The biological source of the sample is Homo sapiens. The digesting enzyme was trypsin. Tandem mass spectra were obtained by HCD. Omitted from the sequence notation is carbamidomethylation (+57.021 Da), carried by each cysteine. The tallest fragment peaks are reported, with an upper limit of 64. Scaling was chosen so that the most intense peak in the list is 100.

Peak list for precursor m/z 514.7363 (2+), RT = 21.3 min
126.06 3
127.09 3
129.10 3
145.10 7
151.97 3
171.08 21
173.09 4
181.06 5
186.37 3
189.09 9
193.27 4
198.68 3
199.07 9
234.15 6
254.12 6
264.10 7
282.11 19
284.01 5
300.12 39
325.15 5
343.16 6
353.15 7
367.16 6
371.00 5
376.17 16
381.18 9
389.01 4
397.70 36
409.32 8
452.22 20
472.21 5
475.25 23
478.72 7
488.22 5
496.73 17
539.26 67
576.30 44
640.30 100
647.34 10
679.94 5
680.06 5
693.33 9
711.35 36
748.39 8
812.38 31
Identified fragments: 234.15 y(2) +SK | 381.18 y(3) +M(+15.99) | 452.22 y(4) +A | 539.26 y(5) +S | 640.30 y(6) +T | 711.35 y(7) +A | 812.38 y(8) +T | 129.10 y(1)-H2O | 475.25 y(5)-CH4SO | 576.30 y(6)-CH4SO | 647.34 y(7)-CH4SO | 693.33 y(7)-H2O | 748.39 y(8)-CH4SO | 397.70 y(8)-H2O^2 | 199.07 b(2)-H2O | 300.12 b(3)-H2O | 472.21 b(5)-H2O | 189.09 a(2) | 145.10 int(TA-CO) | 173.09 int(TA)
ID: ESTATSAM(+15.99)SK
Confidence in the match: almost certain
Elemental formula: C39H69N11O19S
Calculated monoisotopic mass: 1027.4492 Da
Mass error: +8.6 ppm
Share of listed intensity explained: 73%
Cleavages seen: 7 of 9
Taxon: Homo sapiens
Neutral mass: 1027.458 Da